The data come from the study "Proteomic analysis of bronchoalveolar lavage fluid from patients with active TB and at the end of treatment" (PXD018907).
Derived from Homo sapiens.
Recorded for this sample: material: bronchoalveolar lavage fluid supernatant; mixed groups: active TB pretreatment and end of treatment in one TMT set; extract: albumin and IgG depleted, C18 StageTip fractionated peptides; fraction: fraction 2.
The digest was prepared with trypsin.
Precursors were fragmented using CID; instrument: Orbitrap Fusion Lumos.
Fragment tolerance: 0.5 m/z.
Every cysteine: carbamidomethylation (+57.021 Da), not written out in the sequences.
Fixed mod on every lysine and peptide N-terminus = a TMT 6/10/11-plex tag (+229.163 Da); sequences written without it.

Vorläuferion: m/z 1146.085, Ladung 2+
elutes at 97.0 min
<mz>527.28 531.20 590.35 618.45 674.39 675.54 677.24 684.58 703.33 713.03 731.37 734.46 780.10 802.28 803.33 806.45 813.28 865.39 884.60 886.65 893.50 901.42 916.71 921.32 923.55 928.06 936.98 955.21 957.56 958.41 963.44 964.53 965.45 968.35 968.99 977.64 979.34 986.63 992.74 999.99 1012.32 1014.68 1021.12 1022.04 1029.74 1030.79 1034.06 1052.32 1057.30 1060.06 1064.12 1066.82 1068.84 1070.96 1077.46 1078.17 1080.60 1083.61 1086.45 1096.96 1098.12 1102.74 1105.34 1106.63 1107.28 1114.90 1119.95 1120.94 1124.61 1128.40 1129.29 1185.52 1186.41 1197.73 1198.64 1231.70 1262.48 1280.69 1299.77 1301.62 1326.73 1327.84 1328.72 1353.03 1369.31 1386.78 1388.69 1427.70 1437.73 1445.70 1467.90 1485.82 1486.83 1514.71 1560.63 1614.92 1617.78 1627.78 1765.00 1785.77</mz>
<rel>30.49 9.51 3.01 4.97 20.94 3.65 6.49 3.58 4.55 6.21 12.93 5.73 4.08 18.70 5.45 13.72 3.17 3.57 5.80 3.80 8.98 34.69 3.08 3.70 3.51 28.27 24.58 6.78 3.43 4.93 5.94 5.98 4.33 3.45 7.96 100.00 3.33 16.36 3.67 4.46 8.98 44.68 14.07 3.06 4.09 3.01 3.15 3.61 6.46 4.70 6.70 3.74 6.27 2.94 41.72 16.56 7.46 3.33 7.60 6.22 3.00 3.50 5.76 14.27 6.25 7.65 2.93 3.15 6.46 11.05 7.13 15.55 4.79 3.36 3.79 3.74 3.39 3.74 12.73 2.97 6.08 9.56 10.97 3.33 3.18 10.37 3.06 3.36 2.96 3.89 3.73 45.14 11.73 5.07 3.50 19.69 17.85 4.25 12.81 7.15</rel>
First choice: SPIFGPEEVNSVEGNSVSIT
Assignment confidence: very high
Alternative assignments: none
PTMs: only the fixed ones | Share of listed intensity explained: 28% | Bonds covered: 9 of 19 | Protein: Polymeric immunoglobulin receptor (PIGR, P01833) | Location: 20-39 | Termini: one end was not made by the enzyme
Fragment assignments:
527.28,b3
674.39,b4
675.54,b4 isotope
677.24,y7
731.37,b5
806.45,y8
957.56,b7
1106.63,y11
1185.52,b9
1186.41,b9 isotope
1299.77,b10
1386.78,b11
1445.70,y14-H2O
1467.90,b12-H2O
1485.82,b12
1486.83,b12 isotope
1614.92,b13
1617.78,y16
1765.00,y17